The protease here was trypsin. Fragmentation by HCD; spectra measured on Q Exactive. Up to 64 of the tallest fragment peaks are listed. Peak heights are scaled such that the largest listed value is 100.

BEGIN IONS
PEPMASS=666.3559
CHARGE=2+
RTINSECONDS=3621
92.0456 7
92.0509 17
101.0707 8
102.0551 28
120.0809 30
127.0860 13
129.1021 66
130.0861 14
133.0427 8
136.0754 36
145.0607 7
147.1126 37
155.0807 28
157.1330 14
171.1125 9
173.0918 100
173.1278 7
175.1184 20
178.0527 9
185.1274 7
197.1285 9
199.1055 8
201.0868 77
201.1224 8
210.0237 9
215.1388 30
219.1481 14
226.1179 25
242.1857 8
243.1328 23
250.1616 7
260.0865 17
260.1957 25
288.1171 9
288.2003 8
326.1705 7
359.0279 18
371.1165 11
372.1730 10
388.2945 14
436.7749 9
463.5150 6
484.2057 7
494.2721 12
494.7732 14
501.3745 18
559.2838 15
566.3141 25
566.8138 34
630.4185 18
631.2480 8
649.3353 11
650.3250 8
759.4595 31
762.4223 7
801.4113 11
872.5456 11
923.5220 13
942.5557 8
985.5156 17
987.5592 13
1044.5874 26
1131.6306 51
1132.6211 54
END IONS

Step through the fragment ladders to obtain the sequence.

Precursor (2+) at m/z 666.3559: neutral mass 1330.697 Da.

For the y series, read from the C-terminus and start from water plus a proton (19.018):
y1 147.1126: +128.0948 = K
y2 260.1957: +113.0831 = L/I
y3 388.2945: +128.0988 = K
y4 501.3745: +113.0800 = L/I
y5 630.4185: +129.0440 = E
y6 759.4595: +129.0410 = E
y7 872.5456: +113.0861 = L/I
y8 987.5592: +115.0136 = D
y9 1044.5874: +57.0282 = G
y10 1131.6306: +87.0432 = S
Difference between MH+ and the last y ion: 200.07 = tentatively A + E, order unknown

b ions in order from the N-terminus, measured from a proton (1.007):
b2 201.0868: +200.0795 = tentatively A + E, order unknown
b3 288.1171: +87.0303 = S

Combined: [gap 200.0795]SGDLEELKLK. These steps give only the mass of each gap. Read L as L or I.

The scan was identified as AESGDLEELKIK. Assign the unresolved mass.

AE weighs 200.080, for the gap of 200.0795.
Whole peptide: calculated 1330.698 Da, measured 1330.697.

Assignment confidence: 0.99
Fragment annotation: imm E 102.06, y1-H2O 129.10, y1-NH3 130.09, y1 147.11, a2 173.09, b2 201.09, y2-H2O 242.19, internal SGD 260.09, y2 260.20, b3 288.12, internal LEE 372.17, y3 388.29, y7++ 436.77, y4 501.37, y10++ 566.31, y10++ M+1 566.81, y5 630.42, y6 759.46, y7 872.55, y8 987.56, y9 1044.59, y10 1131.63